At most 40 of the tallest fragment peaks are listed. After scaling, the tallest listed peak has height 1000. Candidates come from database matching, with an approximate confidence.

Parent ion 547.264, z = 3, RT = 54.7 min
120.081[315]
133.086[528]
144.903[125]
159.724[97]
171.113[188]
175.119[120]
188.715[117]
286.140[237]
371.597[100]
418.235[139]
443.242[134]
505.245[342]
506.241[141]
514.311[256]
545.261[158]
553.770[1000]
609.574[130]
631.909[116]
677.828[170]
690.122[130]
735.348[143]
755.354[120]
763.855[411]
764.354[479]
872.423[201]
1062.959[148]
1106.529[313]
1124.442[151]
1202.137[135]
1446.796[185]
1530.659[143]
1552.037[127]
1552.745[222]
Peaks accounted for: imm(F) at 120.081 | b2 at 171.113 | y1 at 175.119 | b3 at 286.140 | y9^2 at 505.245 | y5 at 514.311 | y10-NH3^2 at 545.261 | y10^2 at 553.770 | y12^2 at 677.828 | y13^2 at 735.348 | y14^2 at 763.855 | y14^2 iso1 at 764.354 | y8 at 872.423 | y10 at 1106.529
Matches:
- LGDFTPHDNEPGKGR, 0.99
Mods: none; Molecular formula: C70H106N22O24; Calculated monoisotopic mass: 1638.7750 Da; Intensity explained: 59%; Bonds covered: 8 of 14; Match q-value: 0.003; Protein: PAX3- and PAX7-binding protein 1 (PAXBP1, Q9Y5B6); Location: 238-252; Termini: one end was not made by the enzyme

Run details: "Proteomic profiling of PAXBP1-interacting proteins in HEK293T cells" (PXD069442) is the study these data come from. The sample analysed here came from Homo sapiens. Conditions of this sample: strain: HEK293T; material: cells; extract: in-gel tryptic digest of gel slices. Proteolysis was carried out with trypsin. Instrument = Orbitrap Fusion; fragmentation = HCD.